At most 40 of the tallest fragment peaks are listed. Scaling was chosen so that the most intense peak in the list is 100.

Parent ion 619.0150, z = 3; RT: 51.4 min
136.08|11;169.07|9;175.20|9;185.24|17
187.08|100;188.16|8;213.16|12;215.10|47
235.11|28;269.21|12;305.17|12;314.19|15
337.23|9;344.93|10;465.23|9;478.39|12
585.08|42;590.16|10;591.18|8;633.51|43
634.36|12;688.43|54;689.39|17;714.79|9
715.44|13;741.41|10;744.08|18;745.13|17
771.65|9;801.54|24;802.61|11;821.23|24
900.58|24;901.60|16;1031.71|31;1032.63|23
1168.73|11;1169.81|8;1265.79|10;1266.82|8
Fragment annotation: a2+ 187.08, y6+ 688.43, b2+ 215.10, y11++ 633.51, y10++ 585.08, y9+ 1031.71, y8+ 900.58, y14++ 821.23, y7+ 801.54, y9+ isotope 1032.63, y8+ isotope 901.60, b3+ 314.19, y4+ or b8++ 478.39, imm. Y 136.08, y7+ isotope 802.61, y10+ 1168.73, y6++ 344.93, y11+ 1265.79, y13++ 771.65, y12++ 714.79, y1+ 175.20, y11+ isotope 1266.82, y10+ isotope 1169.81
Top candidate: DVVIYPHMVIPLFVGR
Est. probability: 99%
Modified residues: none
Calculated mass: 1854.0226 Da
Precursor error: +0.3 ppm
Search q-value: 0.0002
Observed mass: 1854.023 Da

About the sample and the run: Taxonomy: Buchnera aphidicola str. APS (Acyrthosiphon pisum). The sample: strain: APS (symbiont of Acyrthosiphon pisum); material: Buchnera cells isolated from pea aphids; host: Acyrthosiphon pisum line LSR1, 4th instar. The protease used was trypsin. Data acquired on Orbitrap Fusion. Fragment tolerance: 0.5 m/z.